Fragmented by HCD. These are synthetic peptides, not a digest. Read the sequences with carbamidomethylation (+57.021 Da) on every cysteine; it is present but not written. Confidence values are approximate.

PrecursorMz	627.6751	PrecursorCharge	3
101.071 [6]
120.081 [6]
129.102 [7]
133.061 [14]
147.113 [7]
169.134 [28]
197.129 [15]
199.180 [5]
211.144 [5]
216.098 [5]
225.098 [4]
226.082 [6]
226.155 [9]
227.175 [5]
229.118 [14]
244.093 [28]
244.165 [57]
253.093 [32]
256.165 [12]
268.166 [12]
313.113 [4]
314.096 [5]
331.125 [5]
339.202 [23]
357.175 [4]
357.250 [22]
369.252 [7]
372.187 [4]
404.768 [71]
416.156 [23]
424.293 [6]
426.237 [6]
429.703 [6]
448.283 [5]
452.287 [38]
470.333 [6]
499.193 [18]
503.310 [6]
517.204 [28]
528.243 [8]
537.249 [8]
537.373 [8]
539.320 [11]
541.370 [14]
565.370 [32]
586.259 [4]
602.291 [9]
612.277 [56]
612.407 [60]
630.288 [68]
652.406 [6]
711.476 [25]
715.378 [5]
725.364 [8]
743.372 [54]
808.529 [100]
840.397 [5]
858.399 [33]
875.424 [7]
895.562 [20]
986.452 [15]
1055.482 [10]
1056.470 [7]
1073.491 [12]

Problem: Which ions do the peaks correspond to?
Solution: 101.071 Q immonium, 129.102 y1-18, 147.113 y1, 169.134 PV-28 internal, 197.129 PV internal, 199.180 LI-28 internal, 211.144 LP internal, 216.098 QS internal, 225.098 a2, 226.155 y2-18, 227.175 LI internal, 229.118 ID internal, 244.093 DQ internal, 244.165 y2, 253.093 b2, 256.165 AAI internal, 268.166 PVA internal, 313.113 DQS-18 internal, 331.125 DQS internal, 339.202 PVAA internal, 357.175 IDQ internal, 357.250 y3, 369.252 AAIL internal, 372.187 b6^2, 404.768 y8^2, 416.156 b3, 429.703 b7^2, 448.283 y9^2, 452.287 PVAAI internal, 470.333 y4, 499.193 b4-18, 503.310 y10-18^2, 517.204 b4, 528.243 b9-18^2, 537.249 b9^2, 541.370 y5, 565.370 PVAAIL internal, 602.291 a5, 612.277 b5-18, 612.407 y6, 630.288 b5, 711.476 y7, 715.378 a6, 725.364 b6-18, 743.372 b6, 808.529 y8, 858.399 b7, 895.562 y9, 986.452 b8, 1055.482 b9-18, 1056.470 b9-17, 1073.491 b9

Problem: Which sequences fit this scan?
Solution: DHYTLIDQSPVAAILPK, probability 0.99

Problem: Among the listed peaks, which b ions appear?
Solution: b2, b3, b4, b5, b6, b7, b8 and b9.